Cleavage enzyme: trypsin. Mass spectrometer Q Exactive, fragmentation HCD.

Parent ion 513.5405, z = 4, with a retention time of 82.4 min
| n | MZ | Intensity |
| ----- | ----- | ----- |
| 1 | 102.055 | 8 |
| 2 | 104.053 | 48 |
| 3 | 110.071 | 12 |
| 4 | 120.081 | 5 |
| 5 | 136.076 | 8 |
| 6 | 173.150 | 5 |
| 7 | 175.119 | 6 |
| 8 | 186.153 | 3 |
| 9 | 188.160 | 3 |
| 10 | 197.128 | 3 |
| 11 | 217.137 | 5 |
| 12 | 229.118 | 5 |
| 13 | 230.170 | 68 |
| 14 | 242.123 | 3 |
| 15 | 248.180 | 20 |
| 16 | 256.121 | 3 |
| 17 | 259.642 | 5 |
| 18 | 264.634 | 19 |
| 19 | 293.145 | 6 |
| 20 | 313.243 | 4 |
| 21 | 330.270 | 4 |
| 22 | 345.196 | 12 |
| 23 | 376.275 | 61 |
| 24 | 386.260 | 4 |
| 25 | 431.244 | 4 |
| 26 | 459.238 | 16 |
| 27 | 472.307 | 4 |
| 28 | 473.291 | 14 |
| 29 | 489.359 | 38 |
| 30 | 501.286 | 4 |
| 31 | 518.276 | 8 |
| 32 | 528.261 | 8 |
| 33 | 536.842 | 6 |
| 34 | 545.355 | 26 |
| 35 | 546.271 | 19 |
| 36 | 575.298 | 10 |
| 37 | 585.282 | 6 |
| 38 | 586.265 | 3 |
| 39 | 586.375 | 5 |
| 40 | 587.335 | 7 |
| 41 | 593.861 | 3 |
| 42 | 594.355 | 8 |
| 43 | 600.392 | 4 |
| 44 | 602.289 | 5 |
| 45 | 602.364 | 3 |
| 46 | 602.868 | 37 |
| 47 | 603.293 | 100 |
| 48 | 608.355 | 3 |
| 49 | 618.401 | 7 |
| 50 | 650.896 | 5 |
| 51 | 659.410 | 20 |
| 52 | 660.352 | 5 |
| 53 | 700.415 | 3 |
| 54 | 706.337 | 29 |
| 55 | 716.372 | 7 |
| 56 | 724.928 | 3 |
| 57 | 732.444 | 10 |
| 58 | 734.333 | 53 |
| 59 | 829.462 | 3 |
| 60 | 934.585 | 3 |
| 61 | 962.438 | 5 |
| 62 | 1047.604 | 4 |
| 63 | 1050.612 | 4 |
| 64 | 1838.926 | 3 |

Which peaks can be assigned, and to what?
603.293 (b4+), 230.170 (cleaved tag), 376.275 (y1+), 734.333 (b5+), 104.053 (Imm-M), 489.359 (y2+), 602.868 (y6++), 706.337 (a5+), 545.355 (y5++), 659.410 (y7++), 546.271 (b3+), 459.238 (b2+), 473.291 (internal DK[+229.1629]), 345.196 (b1+), 732.444 (y4+), 575.298 (a4+), 594.355 (y6-NH3++), 528.261 (b3-H2O+), 102.055 (Imm-E), 518.276 (a3+), 587.335 (internal DK[+229.1629]N), 716.372 (internal DK[+229.1629]NE), 618.401 (y3+), 585.282 (b4-H2O+), 536.842 (y5-NH3++), 586.375 (internal IDK[+229.1629]), 229.118 (internal ID), 962.438 (b7+), 660.352 (b8++), 650.896 (y7-NH3++), 600.392 (y3-H2O+), 472.307 (internal K[+229.1629]N), 431.244 (a2+), 586.265 (b4-NH3+), 593.861 (y6-H2O++), 700.415 (internal IDK[+229.1629]N), 724.928 (y8++)

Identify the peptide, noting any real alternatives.
1) [+229.1629]-DNSGMIDK[+229.1629]NELK[+229.1629] - very strong

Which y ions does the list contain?
y1, y2, y3, y4, y5, y6, y7 and y8.

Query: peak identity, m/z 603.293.
That peak, m/z 603.293, is b4+: the first 4 residues (DNSG), charge 1+.

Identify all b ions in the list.
b1, b2, b3, b4, b5, b7 and b8.

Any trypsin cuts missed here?
The sequence shows 1: after K8.